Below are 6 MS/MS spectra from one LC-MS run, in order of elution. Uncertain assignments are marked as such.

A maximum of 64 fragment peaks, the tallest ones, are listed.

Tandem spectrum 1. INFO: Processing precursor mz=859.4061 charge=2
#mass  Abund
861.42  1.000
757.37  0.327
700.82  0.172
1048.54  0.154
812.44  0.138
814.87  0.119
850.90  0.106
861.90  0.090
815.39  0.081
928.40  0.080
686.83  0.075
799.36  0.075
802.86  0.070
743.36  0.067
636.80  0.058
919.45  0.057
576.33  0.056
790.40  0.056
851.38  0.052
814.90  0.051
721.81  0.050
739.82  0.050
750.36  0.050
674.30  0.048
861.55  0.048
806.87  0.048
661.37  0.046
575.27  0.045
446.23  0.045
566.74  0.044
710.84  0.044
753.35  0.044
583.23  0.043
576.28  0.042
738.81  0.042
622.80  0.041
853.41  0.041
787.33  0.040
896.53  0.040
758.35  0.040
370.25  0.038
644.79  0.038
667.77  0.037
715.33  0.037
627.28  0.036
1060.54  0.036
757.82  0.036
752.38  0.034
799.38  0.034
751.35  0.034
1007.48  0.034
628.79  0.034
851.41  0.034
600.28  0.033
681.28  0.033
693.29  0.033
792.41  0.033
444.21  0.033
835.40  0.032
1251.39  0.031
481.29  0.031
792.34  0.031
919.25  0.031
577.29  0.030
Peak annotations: y4 at 446.23, y5 +E at 575.27, y7 +SH at 799.36, y8 +E at 928.40, y12^2+ at 738.81, y13^2+ +K at 802.86, b3 +LKQ at 370.25, b5 +QY at 661.37, b6 +E at 790.40, b7 +E at 919.45, b10^2+ +SHE at 636.80, b11^2+ +Q at 700.82, b12^2+ +I at 757.37, b13^2+ +D at 814.87, p-NH3^2+ at 850.90
Hits:
* LKQQYEESHEQIDA - 50%
* IKQQYEESHEQIDA - 50%
These differ only by I and L, which have the same mass.

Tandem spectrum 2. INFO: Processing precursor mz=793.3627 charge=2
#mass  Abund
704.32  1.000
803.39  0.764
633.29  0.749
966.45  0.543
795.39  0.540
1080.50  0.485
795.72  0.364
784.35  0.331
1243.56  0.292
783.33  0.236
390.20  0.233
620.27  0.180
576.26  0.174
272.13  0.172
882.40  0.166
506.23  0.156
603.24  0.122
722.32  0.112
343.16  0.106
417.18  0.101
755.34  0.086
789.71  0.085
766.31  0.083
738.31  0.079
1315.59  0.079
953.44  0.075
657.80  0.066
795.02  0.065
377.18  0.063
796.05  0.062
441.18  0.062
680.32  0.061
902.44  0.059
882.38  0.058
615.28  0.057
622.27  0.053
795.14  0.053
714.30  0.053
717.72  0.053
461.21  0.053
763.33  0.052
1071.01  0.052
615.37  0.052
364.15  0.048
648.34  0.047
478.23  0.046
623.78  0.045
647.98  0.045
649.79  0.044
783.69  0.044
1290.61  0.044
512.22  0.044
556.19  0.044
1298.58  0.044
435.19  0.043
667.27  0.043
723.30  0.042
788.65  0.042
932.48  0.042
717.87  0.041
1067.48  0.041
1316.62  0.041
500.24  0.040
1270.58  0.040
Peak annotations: nothing assigned
Hits: no confident match

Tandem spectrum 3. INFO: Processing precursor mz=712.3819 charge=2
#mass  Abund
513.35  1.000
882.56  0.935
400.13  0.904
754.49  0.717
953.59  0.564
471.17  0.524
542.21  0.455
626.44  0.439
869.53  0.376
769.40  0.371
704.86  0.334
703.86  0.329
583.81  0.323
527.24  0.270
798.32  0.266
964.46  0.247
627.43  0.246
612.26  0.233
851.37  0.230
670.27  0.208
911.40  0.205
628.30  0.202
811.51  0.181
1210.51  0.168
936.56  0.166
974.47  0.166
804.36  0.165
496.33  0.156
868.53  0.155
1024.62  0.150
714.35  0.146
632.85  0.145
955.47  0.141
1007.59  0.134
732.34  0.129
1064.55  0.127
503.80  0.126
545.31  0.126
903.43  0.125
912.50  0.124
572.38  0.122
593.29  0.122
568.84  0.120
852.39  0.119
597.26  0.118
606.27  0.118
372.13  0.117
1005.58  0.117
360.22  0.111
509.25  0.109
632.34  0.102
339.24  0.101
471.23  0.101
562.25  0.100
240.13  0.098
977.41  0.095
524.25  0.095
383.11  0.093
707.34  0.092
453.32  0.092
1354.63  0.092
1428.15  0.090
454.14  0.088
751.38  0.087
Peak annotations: y4 at 513.35, y5 +L at 626.44, y6 +Q at 754.49, y7 +Q at 882.56, y8 +A at 953.59, y9 +A at 1024.62, b3 +C(+57.02)Q(-17.03)Q at 400.13, b4 +A at 471.17, b5 +A at 542.21, b6 +Q at 670.27, b7 +Q at 798.32, b8 +L at 911.40, y4-NH3 at 496.33, y8-NH3 at 936.56, y9-NH3 at 1007.59, b3-NH3 at 383.11, b4-NH3 at 454.14, a3 at 372.13, p-NH3^2+ at 703.86, int PLK at 339.24
Hits:
* C(+57.02)Q(-17.03)QAAQQLPLKR - 35%
* C(+57.02)QQ(-17.03)AAQQLPLKR - 35%
* another sequence or form - 30%
Same sequence; the site is what is uncertain.

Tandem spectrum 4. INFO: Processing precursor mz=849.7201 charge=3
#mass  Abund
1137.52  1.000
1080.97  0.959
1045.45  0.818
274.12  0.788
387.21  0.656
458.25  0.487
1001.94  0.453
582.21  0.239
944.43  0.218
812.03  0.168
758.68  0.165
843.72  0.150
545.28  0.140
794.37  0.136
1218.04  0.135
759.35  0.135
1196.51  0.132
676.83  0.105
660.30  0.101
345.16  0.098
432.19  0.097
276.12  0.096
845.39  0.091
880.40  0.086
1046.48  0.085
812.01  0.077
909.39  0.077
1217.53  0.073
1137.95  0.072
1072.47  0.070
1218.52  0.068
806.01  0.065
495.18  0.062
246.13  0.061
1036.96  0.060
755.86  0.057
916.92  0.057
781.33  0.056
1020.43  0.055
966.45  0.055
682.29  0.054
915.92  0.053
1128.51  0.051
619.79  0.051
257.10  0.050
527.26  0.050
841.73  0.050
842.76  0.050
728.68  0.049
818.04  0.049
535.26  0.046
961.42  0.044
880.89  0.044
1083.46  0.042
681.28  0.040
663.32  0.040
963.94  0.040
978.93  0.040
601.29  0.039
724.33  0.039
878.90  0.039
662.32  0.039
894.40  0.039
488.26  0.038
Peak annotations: y3 +C(+57.02)C(+57.02)R at 495.18, y4 +S at 582.21, y5 +V at 681.28, y6 +L at 794.37, y7 +D at 909.39, y10 +SAE at 1196.51, y13^2+ +AHI at 759.35, y15^2+ +QN at 880.40, y16^2+ +A at 915.92, y17^2+ +G at 944.43, y18^2+ +N(+0.98) at 1001.94, y19^2+ +S at 1045.45, y20^2+ +A at 1080.97, y21^2+ +I at 1137.52, y21^3+ at 758.68, y22^2+ +C(+57.02) at 1217.53, y22^3+ at 812.03, b2 +IC(+57.02) at 274.12, b3 +I at 387.21, b4 +A at 458.25, b5 +S at 545.28, b6 +N(+0.98) at 660.30, b12^2+ at 619.79, y8-H2O at 1020.43, y19-NH3^2+ at 1036.96, y20-NH3^2+ at 1072.47, y21-H2O^2+ at 1128.51, b5-H2O at 527.26, a2 at 246.13, p-H2O^3+ at 843.72, int C(+57.02)IA at 345.16, int C(+57.02)IAS at 432.19, y22^2+ isotope at 1218.04
Hits:
* IC(+57.02)IASN(+0.98)GAQNAHISAEDLVSC(+57.02)C(+57.02)R - 99%

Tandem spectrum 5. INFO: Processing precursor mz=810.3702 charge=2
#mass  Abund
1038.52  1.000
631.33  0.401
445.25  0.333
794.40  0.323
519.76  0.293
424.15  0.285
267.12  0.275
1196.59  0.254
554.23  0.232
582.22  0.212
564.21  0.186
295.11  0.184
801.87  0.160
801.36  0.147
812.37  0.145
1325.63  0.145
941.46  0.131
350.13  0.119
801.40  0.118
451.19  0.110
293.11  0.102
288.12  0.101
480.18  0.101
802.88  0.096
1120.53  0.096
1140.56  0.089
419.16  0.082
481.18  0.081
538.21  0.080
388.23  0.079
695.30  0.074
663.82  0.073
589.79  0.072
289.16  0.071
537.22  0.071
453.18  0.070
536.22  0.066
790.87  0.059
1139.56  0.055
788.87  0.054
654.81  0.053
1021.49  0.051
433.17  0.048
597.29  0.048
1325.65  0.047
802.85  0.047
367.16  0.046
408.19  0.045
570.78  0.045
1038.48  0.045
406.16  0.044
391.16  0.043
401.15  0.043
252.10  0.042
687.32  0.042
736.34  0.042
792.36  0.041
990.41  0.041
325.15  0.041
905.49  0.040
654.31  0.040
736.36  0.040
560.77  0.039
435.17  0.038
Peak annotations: nothing assigned
Hits: unknown

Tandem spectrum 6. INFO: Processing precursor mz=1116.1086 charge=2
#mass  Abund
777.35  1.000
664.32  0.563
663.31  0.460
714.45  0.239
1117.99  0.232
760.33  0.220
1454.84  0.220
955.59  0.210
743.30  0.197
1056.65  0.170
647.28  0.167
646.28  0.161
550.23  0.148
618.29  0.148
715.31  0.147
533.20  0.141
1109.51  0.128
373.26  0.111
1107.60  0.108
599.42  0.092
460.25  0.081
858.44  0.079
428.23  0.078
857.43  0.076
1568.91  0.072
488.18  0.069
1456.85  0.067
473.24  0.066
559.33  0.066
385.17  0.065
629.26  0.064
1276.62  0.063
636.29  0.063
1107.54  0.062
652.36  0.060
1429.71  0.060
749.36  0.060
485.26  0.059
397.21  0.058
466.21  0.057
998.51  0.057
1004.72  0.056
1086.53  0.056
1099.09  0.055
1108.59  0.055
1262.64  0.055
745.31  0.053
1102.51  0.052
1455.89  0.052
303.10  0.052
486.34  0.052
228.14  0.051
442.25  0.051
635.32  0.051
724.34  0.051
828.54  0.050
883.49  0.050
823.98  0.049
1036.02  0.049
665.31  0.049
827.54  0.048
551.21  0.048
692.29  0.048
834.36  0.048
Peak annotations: nothing assigned
Hits: unknown

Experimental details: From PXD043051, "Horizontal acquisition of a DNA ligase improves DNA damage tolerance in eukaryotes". Species of origin: Adineta vaga. Proteins were proteolysed with trypsin. The instrument was timsTOF Pro.